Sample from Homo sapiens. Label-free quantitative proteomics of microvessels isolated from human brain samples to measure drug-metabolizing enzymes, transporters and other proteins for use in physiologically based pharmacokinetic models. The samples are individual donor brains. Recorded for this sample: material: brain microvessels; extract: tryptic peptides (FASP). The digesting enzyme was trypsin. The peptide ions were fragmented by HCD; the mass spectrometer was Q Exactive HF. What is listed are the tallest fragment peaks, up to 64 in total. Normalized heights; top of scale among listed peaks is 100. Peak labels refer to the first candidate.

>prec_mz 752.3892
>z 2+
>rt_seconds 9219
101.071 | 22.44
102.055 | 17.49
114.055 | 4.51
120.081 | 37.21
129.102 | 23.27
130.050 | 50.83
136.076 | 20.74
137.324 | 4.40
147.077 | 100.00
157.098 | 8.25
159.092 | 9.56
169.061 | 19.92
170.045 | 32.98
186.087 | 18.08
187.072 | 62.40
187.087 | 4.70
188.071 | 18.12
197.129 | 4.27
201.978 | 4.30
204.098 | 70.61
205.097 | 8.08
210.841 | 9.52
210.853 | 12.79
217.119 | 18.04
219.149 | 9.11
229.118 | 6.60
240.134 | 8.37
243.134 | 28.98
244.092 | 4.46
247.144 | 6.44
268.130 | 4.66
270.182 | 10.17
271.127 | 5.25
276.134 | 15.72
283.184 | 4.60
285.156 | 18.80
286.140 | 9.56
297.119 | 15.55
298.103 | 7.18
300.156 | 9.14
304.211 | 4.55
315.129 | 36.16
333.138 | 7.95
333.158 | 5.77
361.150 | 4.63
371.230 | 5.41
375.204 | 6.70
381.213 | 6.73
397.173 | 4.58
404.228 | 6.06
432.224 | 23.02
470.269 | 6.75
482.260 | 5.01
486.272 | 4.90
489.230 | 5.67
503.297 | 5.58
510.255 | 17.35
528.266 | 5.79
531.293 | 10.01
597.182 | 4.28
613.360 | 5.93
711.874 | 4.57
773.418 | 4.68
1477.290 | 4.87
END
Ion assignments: 147.077 (y1 +Q), 204.098 (y2 +G), 333.138 (y3 +E), 489.230 (y5 +GV), 247.144 (b2 +VF), 375.204 (b3 +Q), 432.224 (b4 +G), 531.293 (b5 +V), 773.418 (b7 +LE), 130.050 (y1-NH3), 186.087 (y2-H2O), 187.072 (y2-NH3), 315.129 (y3-H2O), 219.149 (a2), 404.228 (a4), 503.297 (a5), 129.102 (internal-GV-CO), 157.098 (internal-GV), 229.118 (internal-VE), 243.134 (internal-LE), 268.130 (internal-EGV-H2O), 270.182 (internal-GVL), 276.134 (internal-FQ), 285.156 (internal-QGV), 286.140 (internal-EGV), 300.156 (internal-LEG), 333.158 (internal-FQG), 101.071 (Q immonium), 102.055 (E immonium), 120.081 (F immonium)
Putative peptide: VFQGVLELEGVEGQ (confident)
Modified residues: none; Elemental formula: C67H106N16O23; Theoretical neutral mass: 1502.7617 Da; Error: +1.4 ppm; Explained intensity: 68%; Backbone bonds with an ion: 9 of 13; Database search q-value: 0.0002; Protein's organism: Homo sapiens; Measured neutral mass: 1502.764 Da; Cleavage: one end was not made by the enzyme; Residues whose order the peaks leave open: V1-F2, L6-E7, L8-E9, G10-V11